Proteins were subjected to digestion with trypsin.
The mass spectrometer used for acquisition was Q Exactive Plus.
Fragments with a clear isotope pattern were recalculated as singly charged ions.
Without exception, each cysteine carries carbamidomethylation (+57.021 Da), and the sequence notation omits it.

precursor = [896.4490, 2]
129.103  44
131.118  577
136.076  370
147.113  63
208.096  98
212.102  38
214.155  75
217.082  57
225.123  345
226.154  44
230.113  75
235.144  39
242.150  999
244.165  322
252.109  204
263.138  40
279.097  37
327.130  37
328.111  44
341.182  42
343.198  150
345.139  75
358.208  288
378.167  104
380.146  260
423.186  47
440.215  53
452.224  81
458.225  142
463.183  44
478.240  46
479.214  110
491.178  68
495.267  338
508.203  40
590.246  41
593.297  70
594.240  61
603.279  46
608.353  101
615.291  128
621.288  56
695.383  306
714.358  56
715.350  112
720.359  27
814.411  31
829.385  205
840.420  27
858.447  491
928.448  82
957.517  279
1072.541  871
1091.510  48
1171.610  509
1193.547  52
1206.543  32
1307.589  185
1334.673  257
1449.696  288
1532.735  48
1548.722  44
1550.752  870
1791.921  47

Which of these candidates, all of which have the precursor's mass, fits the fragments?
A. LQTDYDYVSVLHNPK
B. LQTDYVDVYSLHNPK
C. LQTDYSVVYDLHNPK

Answer: B

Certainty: 0.99
Marked peaks: 147.113 -> y1; 244.165 -> y2; 358.208 -> y3; 495.267 -> y4; 608.353 -> y5; 695.383 -> y6; 858.447 -> y7; 957.517 -> y8; 1072.541 -> y9; 1171.610 -> y10; 1334.673 -> y11; 1449.696 -> y12; 1550.752 -> y13; 242.150 -> b2; 343.198 -> b3; 458.225 -> b4; 621.288 -> b5; 720.359 -> b6; 1548.722 -> b13; 129.103 -> y1-18; 226.154 -> y2-18; 341.182 -> y3-17; 478.240 -> y4-17; 1532.735 -> y13-18; 225.123 -> b2-17; 440.215 -> b4-18; 603.279 -> b5-18; 214.155 -> a2; 593.297 -> a5; 212.102 -> NP internal; 217.082 -> TD internal; 230.113 -> QT internal; 235.144 -> YV-28 internal; 252.109 -> HN internal; 263.138 -> YV internal; 279.097 -> DY internal; 327.130 -> QTD-18 internal; 345.139 -> QTD internal; 378.167 -> DYV internal; 380.146 -> TDY internal; 452.224 -> SLHN internal; 479.214 -> TDYV internal; 508.203 -> QTDY internal; 136.076 -> imm(Y)